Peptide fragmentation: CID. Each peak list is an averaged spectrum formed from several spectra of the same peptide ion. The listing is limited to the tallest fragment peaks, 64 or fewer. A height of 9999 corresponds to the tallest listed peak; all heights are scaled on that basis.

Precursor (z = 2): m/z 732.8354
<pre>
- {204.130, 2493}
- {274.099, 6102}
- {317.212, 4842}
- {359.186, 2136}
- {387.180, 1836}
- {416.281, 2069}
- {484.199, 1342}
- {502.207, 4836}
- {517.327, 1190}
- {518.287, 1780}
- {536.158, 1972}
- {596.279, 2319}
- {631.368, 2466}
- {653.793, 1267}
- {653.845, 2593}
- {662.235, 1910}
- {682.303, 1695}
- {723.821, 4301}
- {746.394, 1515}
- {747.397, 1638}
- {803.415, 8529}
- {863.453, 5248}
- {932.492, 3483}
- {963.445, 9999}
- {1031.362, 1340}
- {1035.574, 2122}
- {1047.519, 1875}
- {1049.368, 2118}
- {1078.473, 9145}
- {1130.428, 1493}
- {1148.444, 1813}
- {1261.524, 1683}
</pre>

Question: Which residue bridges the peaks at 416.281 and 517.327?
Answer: The observed gap, 101.046, agrees with the residue mass of threonine (T), 101.048.

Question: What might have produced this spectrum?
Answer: TGDLDC(cam)GDNTVIGK - 0.99

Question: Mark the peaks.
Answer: y(2)+ +GK at 204.130; y(3)+ +I at 317.212; y(4)+ +V at 416.281; y(5)+ +T at 517.327; y(6)+ +N at 631.368; y(7)+ +D at 746.394; y(8)+ +G at 803.415; y(9)+ +C(cam) at 963.445; y(10)+ +D at 1078.473; y(11)++ +L at 596.279; y(12)++ +D at 653.793; y(13)++ +G at 682.303; b(3)+ +TGD at 274.099; b(4)+ +L at 387.180; b(5)+ +D at 502.207; b(6)+ +C(cam) at 662.235; b(10)+ at 1049.368; b(11)+ +V at 1148.444; b(12)+ +I at 1261.524; b(5)-H2O+ at 484.199; b(10)-H2O+ at 1031.362; b(11)-H2O+ at 1130.428; a(4)+ at 359.186; precursor-H2O++ at 723.821

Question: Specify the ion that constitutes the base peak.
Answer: At m/z 963.445: y(9)+, corresponding to the last 9 residues (CGDNTVIGK), charge 1+.

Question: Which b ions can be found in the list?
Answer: b3, b4, b5, b6, b10, b11 and b12.

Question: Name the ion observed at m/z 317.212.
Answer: The ion observed at m/z 317.212 is y(3)+. It represents the last 3 residues (IGK), charge 1+.